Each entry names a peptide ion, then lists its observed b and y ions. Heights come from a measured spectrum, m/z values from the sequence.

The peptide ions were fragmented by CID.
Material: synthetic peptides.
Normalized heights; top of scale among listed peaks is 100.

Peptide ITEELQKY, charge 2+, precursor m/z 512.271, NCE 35
182.0812	30	y1
215.1390	32	b2
310.1761	39	y2
344.1816	8	b3
405.2056	3	y6++
421.7346	28	b7++
438.2347	20	y3
455.7295	10	y7++
473.2242	16	b4
551.3188	20	y4
586.3083	18	b5
680.3614	65	y5
714.3668	42	b6
809.4039	100	y6
842.4618	60	b7
910.4517	29	y7

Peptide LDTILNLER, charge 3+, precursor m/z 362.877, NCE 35
175.1190	18	y1
209.1264	24	y3++
229.1183	3	b2
266.1479	100	y4++
304.1616	74	y2
322.6899	35	y5++
417.2456	91	y3
429.7558	9	y7++
443.2500	35	b4
531.2885	76	y4
556.3341	12	b5
670.3770	6	b6

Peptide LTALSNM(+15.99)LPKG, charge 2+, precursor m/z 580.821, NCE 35
204.1343	5	y2
215.1390	10	b2
286.1761	8	b3
301.1870	55	y3
399.2602	15	b4
414.2711	15	y4
438.2364	2	y8++
473.7549	45	y9++
486.2922	8	b5
524.2788	20	y10++
543.3048	8	b10++
561.3065	30	y5
600.3351	5	b6
675.3494	32	y6
747.3705	20	b7
762.3815	100	y7
860.4546	45	b8
875.4655	35	y8
946.5026	58	y9
957.5074	8	b9
1047.5503	2	y10

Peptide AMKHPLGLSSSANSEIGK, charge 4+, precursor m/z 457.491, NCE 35
204.1343	11	y2
267.1501	3	y5++
317.2183	14	y3
324.1716	28	y6++
339.6914	6	b6++
359.6901	17	y7++
370.5306	14	b11+++
394.2096	42	b12+++
403.2061	6	y8++
424.7442	3	b8++
432.2239	25	b13+++
446.2609	28	y4
446.7222	6	y9++
468.2387	8	b4
504.2488	8	b15+++
511.7762	19	b10++
533.2930	28	y5
541.9435	14	b16+++
542.2933	6	y16+++
546.7802	58	y11++
555.2922	100	b11++
560.9506	8	b17+++
590.8108	61	b12++
647.3359	81	y6
718.3730	6	y7
755.8696	14	b15++

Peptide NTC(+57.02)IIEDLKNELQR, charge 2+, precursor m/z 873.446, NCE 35
303.1775	6	y2
376.1285	22	b3
416.2616	17	y3
450.7667	2	y7++
489.2126	17	b4
545.3042	17	y4
601.2977	3	b10++
602.2966	15	b5
629.3435	11	y10++
659.3471	86	y5
685.8856	9	y11++
722.3610	2	b12++
731.3392	8	b6
765.9009	66	y12++
787.4421	58	y6
816.4247	28	y13++
846.3662	23	b7
900.5261	82	y7
959.4503	12	b8
1015.5531	68	y8
1087.5452	3	b9
1144.5957	100	y9
1201.5881	8	b10
1257.6797	94	y10
1330.6307	11	b11
1370.7638	22	y11
1443.7148	6	b12
1530.7944	6	y12
1571.7734	9	b13